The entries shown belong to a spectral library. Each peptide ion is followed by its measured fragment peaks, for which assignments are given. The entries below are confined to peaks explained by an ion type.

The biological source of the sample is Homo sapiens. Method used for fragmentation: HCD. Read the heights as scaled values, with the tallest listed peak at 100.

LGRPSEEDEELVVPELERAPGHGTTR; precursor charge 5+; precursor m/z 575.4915
197.128 5 internal VP
199.108 5 internal PE-CO
213.160 10 internal LV
215.139 6 internal EL-CO
217.080 4 internal SE
227.103 5 internal PE
243.134 6 internal EL
245.076 5 internal ED
259.092 3 internal EE
327.214 5 b3
374.119 4 internal EED
434.238 5 y4
442.709 4 b8²⁺
474.248 58 y13³⁺
476.758 3 y9²⁺
507.269 5 y14³⁺
507.605 6 y14³⁺ 13C
541.274 4 y10²⁺
571.752 4 b10²⁺
597.822 18 y11²⁺
640.343 10 b6
662.343 20 y12²⁺
702.357 6 y19³⁺
710.868 100 y13²⁺
741.386 4 a7
760.403 19 y14²⁺
769.381 9 b7
796.413 3 y8
809.935 10 y15²⁺
884.411 21 b8
1013.453 12 b9
1114.498 4 a10
1142.496 16 b10
Confidence in the match: almost certain

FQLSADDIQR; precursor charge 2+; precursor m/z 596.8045
120.082 100 Imm-F
175.120 18 y1
201.125 8 internal LS
242.151 3 internal QL
259.109 27 b2-NH3
276.136 54 b2
286.151 4 y2-NH3
303.179 5 y2
389.225 4 b3
416.265 38 y3
514.264 3 y4-NH3
531.292 38 y4
646.318 13 y5
662.322 18 b6
717.357 16 y6
804.389 51 y7
899.463 5 y8-H2O
917.475 74 y8
1028.508 8 y9-NH3
Confidence in the match: almost certain

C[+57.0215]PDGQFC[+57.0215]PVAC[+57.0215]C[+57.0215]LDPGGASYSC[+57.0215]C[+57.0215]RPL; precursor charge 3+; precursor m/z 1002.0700
120.081 7 Imm-F
133.043 22 a1
155.081 7 internal PG
212.102 16 internal PGG
229.154 22 y2
268.165 4 internal PVA
270.108 7 internal PDG
274.122 4 internal C[+57.0215]L
283.139 13 internal PGGA
321.067 9 internal C[+57.0215]C[+57.0215]
385.253 8 y3
389.149 22 internal C[+57.0215]LD
398.166 7 internal PDGQ
428.196 8 internal C[+57.0215]PVA
549.174 24 internal C[+57.0215]C[+57.0215]LD
558.195 9 b5
662.792 72 y12²⁺
705.269 12 b6
792.345 33 y6
865.293 37 b7
955.408 20 y7
1042.442 40 y8
1061.416 23 b9
1113.475 12 y9
1132.459 18 b10
1170.512 16 y10
1227.528 12 y11
1324.575 100 y12
1439.597 12 y13
1680.631 9 b14
Confidence in the match: almost certain

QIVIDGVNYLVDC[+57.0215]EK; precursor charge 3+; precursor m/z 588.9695
129.104 5 y1-H2O
136.076 61 Imm-Y
147.114 5 y1
214.155 7 a2
323.206 7 b3-H2O
341.219 8 b3
436.189 13 y3
551.215 35 y4
608.342 9 b6-H2O
626.355 24 b6
650.284 100 y5
725.418 9 b7
763.370 50 y6
839.465 19 b8
926.435 17 y7
1040.478 17 y8
Confidence in the match: almost certain